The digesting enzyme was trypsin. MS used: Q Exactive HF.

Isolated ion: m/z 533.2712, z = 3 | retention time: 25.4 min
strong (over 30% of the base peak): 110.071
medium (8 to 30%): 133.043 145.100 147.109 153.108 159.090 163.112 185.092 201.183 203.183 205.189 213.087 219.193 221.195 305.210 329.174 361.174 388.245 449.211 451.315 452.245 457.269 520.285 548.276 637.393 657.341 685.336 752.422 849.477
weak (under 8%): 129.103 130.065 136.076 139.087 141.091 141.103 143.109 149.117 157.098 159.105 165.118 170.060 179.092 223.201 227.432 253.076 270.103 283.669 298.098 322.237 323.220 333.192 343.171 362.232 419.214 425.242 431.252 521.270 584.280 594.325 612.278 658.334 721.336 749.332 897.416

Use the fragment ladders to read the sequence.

Precursor m/z 533.2712, charge 3+, neutral mass 1596.792 Da.

y-ion ladder, read starting at the C-terminus, from H2O plus a proton (19.018):
y1 451.315: +432.297 = K(+304.21)
y2 637.393: +186.078 = W
y3 752.422: +115.029 = D
y4 849.477: +97.055 = P
The gap from the last y ion to the whole peptide (MH+) is 748.32, which corresponds to residues not identified by this step

Stepping through the b ions from the N-terminus, beginning from a proton (1.007):
b1 452.245: +451.238 = M(+15.99) with the terminal +304.21
b2 612.278: +160.033 = C(+57.02)
b3 749.332: +137.054 = H

The peptide comes out as [iTRAQ8plex]-M[Oxidation]C[Carbamidomethyl]HPDWK[iTRAQ8plex], calculated mass 1596.800 Da.

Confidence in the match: 99%
Ions assigned:
ion	m/z
imm(H)	110.071
y2	637.393
y1	451.315
b2-CH4SO	548.276
b1	452.245
y3	752.422
y4	849.477
imm(W)	159.090
intact tag	305.210
b3-CH4SO	685.336
imm(C(cam))	133.043
a2	584.280
b2	612.278
y4++	425.242
a3	721.336
b3	749.332
b5-CH4SO	897.416